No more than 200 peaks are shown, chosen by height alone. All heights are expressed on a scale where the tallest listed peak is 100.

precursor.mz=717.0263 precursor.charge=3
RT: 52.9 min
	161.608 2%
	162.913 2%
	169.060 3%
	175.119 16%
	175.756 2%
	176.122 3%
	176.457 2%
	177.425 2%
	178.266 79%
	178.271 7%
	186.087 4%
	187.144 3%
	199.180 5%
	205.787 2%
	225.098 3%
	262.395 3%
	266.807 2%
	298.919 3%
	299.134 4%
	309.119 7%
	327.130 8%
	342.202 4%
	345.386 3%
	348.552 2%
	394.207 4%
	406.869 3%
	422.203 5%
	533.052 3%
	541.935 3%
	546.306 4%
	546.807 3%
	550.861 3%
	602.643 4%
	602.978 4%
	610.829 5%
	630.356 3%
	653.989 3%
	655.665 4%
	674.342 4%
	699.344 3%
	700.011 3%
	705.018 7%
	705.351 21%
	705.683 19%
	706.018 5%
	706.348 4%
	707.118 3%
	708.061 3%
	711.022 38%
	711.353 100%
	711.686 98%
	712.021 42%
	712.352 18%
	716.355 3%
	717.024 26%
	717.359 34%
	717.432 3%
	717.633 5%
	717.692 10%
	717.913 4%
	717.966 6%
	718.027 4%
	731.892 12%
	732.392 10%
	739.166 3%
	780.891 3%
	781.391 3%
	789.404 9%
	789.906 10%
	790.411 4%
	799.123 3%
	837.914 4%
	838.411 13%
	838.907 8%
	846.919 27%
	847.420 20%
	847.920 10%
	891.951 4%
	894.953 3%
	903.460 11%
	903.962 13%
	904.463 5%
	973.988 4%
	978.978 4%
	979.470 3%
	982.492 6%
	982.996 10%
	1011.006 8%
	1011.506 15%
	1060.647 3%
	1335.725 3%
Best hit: QGGTLDDLEEQARELYRR 0.99
Modified residues: none | Calculated monoisotopic mass: 2148.0560 Da | Error: +0.5 ppm | Share of listed intensity explained: 69% | Bonds covered: 9 of 17 | From protein: Inhibitor of nuclear factor kappa-B kinase subunit beta (IKBKB, O14920) | Protein's organism: Homo sapiens
Fragment matches:
y1 175.119
y8++ 546.306
y9++ 610.829
y11++ 731.892
y12++ 789.404
y13++ 846.919
y14++ 903.460
y16++ 982.492
y17++ 1011.006
y17+++ 674.342
b2 186.087
y12-NH3++ 780.891
y13-H2O++ 837.914
y13-NH3++ 838.411
y14-NH3++ 894.953
y16-NH3++ 973.988
b2-NH3 169.060
b3-H2O 225.098
b4-NH3 327.130
b17-H2O++ 978.978
p-H2O+++ 711.022
p-NH3+++ 711.353
p+++ 717.024
y1 iso1 176.122
y8++ iso1 546.807
p-NH3+++ iso1 711.686
p-NH3+++ iso2 712.021
p-NH3+++ iso3 712.352
p+++ iso1 717.359
p+++ iso2 717.692
p+++ iso3 718.027
y11++ iso1 732.392
y12-NH3++ iso1 781.391
y12++ iso1 789.906
y12++ iso2 790.411
y13-NH3++ iso1 838.907
y13++ iso1 847.420
y13++ iso2 847.920
y14++ iso1 903.962
y14++ iso2 904.463
y16++ iso1 982.996
y17++ iso1 1011.506

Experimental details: Sample from Homo sapiens. The digest was prepared with trypsin. What were the spectra measured on? Orbitrap Fusion Lumos.